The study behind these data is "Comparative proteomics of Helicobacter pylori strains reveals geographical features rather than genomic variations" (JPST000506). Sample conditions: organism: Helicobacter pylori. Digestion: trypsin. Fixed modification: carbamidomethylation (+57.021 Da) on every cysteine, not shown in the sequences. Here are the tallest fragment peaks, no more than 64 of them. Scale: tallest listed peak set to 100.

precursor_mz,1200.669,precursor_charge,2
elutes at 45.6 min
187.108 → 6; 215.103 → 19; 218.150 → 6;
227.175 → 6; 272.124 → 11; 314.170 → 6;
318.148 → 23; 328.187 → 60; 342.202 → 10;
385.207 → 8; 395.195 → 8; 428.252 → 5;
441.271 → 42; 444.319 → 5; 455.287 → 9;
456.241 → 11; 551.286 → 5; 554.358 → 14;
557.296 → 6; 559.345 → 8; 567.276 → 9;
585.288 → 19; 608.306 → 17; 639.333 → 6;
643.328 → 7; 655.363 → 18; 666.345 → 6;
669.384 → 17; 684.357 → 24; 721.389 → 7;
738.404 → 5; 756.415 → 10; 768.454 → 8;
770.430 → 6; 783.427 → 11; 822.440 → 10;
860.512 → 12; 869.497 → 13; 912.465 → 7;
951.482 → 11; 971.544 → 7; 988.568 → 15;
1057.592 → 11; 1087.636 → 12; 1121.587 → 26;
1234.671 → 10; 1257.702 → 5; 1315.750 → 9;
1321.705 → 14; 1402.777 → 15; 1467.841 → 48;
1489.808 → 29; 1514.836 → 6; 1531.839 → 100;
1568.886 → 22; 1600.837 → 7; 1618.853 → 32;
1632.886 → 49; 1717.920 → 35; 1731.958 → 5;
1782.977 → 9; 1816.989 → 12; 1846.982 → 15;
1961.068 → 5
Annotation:
1531.839  y15
328.187  b3
1632.886  y16
1467.841  y15-CH4SO
441.271  b4
1121.587  y11
1568.886  y16-CH4SO
215.103  b2
608.306  y6
669.384  b6
1846.982  y18
554.358  b5
1321.705  y13
869.497  b8
1057.592  y11-CH4SO
951.482  y9
822.440  y8
1234.671  y12
342.202  int. LLD
1782.977  y18-CH4SO
455.287  int. LLLD
768.454  b7
395.195  y3
721.389  y7
187.108  a2
227.175  int. LL
551.286  y5
1257.702  y13-CH4SO
1731.958  y17
Likeliest peptide: DVLLLDVTPLSLGIETLGGVM[Oxidation]TK [99%]
PTMs: oxidation on M21; Chemical formula: C107H186N24O35S; Calculated monoisotopic mass: 2399.3233 Da; Cleavages seen: 16 of 22; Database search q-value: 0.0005; Taxon: Helicobacter pylori; Observed mass: 2399.323 Da